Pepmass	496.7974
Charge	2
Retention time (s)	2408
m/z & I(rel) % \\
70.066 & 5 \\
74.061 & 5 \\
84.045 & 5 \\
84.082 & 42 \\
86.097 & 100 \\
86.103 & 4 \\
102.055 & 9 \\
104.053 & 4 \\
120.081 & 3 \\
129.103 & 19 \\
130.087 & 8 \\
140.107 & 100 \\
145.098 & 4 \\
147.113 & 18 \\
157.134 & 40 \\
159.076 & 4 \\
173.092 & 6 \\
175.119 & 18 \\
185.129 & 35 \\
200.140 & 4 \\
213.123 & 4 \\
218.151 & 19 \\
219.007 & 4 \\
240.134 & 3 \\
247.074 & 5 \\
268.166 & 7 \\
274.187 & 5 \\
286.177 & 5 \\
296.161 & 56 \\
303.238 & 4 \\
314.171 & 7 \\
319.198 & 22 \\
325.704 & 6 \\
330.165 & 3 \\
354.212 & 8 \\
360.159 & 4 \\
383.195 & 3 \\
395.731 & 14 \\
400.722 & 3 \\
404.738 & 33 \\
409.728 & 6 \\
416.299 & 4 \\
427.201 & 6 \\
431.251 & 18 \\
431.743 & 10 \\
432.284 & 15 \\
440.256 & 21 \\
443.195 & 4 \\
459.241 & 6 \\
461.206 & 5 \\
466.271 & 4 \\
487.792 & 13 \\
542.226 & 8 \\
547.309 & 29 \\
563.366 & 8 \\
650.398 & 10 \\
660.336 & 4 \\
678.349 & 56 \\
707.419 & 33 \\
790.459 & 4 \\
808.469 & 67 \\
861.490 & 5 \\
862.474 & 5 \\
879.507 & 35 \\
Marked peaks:
175.119,y_1 +R
416.299,y_3 +LK
563.366,y_4 +F
650.398,y_5 +S
325.704,y_5++
707.419,y_6 +G
354.212,y_6++
808.469,y_7 +T
404.738,y_7++
879.507,y_8 +A
440.256,y_8++
185.129,b_2 +IA
286.177,b_3 +T
790.459,y_7-H2O
395.731,y_7-H2O++
861.490,y_8-H2O
862.474,y_8-NH3
431.251,y_8-H2O++
431.743,y_8-NH3++
268.166,b_3-H2O
157.134,a_2
487.792,parent-H2O++
145.098,internal-AT-CO
159.076,internal-TG
173.092,internal-AT
74.061,immonium T
84.082,immonium K-NH3
86.097,immonium L/I
120.081,immonium F
Interpretation: IATGSFLKR
P(correct): 99%
Not ruled out: -
Modified residues: none
Molecular formula: C45H77N13O12
Theoretical neutral mass: 991.5815 Da
Precursor error: -1.2 ppm
Matched intensity: 55%
Cleavages seen: 7 of 8
Protein match: Bifunctional phosphoribosylaminoimidazole carboxylase/phosphoribosylaminoimidazole succinocarboxamide synthetase (PAICS, P22234)
Species: Homo sapiens

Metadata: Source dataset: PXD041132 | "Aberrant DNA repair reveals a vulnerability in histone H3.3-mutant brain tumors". The origin of the sample is Homo sapiens. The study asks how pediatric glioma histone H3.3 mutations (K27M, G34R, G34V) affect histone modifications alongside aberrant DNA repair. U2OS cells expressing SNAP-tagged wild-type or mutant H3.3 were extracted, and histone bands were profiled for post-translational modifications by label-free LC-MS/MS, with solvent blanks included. Conditions of this sample: strain: U2OS; material: cells (histone gel bands from total extract). Proteins were subjected to digestion with trypsin. The measurements used Q Exactive HF as the mass spectrometer and HCD for fragmentation.